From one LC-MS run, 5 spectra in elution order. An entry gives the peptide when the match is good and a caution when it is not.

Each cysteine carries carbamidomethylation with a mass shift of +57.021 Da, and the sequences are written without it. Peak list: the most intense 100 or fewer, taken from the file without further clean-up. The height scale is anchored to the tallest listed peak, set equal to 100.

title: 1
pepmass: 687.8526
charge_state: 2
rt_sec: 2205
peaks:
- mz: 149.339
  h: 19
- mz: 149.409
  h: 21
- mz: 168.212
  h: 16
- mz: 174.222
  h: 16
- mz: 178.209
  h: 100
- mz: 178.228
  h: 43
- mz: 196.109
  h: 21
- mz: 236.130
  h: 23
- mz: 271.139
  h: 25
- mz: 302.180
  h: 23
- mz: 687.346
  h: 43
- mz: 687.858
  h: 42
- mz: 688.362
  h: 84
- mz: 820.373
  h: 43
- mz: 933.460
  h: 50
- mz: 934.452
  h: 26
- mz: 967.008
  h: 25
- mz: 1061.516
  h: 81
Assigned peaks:
y9 1061.516
y8 933.460
y7 820.373
Possible peptides:
1. AK(gg)QLSSVQEDR 0.90

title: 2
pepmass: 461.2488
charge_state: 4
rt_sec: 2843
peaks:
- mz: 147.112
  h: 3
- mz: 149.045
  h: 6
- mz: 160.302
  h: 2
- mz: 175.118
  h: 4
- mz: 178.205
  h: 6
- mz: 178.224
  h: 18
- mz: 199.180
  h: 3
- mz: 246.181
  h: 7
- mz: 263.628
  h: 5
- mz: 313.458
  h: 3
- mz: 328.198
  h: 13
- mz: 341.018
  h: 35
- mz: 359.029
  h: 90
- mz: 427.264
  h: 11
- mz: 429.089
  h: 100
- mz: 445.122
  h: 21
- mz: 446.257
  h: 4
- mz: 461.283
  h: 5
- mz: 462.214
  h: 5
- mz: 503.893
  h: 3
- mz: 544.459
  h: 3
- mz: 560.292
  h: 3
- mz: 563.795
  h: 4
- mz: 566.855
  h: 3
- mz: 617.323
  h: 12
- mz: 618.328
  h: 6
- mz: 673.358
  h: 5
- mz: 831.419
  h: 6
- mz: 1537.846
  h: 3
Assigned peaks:
b4 328.198
y6 617.323
b5 427.264
y2 246.181
y6 13C 618.328
y8 831.419
y4 446.257
b11²⁺ 563.795
y1 147.112
Possible peptides:
1. KGAAVDGGK(gg)LDVGNAEVK 0.90

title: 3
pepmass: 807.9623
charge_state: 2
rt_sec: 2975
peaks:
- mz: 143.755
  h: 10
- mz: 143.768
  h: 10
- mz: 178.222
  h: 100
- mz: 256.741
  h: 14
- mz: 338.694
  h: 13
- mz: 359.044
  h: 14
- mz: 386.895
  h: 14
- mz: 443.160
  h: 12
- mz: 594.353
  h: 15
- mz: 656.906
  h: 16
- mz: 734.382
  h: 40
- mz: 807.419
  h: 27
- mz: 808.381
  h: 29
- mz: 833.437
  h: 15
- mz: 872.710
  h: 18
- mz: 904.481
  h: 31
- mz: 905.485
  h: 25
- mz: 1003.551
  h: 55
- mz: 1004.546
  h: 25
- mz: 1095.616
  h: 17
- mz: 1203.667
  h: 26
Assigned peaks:
y10 1003.551
y7 734.382
y9 904.481
y12 1203.667
y10 13C 1004.546
y9 13C 905.485
Possible peptides:
1. VLQATVVAVGSGSK(gg)GK 0.75
2. VLQATVVAVGSGSKGK(gg) 0.15

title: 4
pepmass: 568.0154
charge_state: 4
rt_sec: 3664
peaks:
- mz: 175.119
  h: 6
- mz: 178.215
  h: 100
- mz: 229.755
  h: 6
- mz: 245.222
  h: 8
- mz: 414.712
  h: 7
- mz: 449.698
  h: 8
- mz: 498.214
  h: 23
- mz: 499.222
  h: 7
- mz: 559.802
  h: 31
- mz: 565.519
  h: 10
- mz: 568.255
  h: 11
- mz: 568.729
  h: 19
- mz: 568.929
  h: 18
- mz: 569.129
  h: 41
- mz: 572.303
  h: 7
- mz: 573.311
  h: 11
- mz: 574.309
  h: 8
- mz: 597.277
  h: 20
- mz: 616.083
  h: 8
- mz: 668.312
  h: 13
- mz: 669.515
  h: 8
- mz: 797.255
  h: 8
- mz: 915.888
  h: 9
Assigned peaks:
y3 498.214
y4 597.277
y5 668.312
y14-H2O²⁺ 915.888
y1 175.119
Possible peptides:
1. IVHAFDM(ox)EDLGDK(gg)AVYCR 0.60

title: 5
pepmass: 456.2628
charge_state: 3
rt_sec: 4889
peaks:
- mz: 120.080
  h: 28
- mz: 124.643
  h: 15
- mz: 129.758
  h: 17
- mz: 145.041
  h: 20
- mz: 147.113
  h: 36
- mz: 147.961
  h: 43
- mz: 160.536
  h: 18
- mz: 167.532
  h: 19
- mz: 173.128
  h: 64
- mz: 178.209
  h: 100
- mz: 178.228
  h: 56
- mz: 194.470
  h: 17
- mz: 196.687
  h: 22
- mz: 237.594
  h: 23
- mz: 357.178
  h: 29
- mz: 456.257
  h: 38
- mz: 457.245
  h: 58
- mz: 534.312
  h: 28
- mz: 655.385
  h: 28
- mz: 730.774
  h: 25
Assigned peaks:
y1 147.113
y5 655.385
y9²⁺ 534.312
imm. F 120.080
Possible peptides:
1. GK(gg)GELLTFFLK 0.90

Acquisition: This one is from Homo sapiens. Sample conditions: strain: HEK293T; material: cells; genotype: mysterin wild type overexpression; extract: K-ε-GG ubiquitin remnant peptide enrichment. Proteins were cut into peptides with trypsin. Measured on Orbitrap Fusion Lumos (HCD).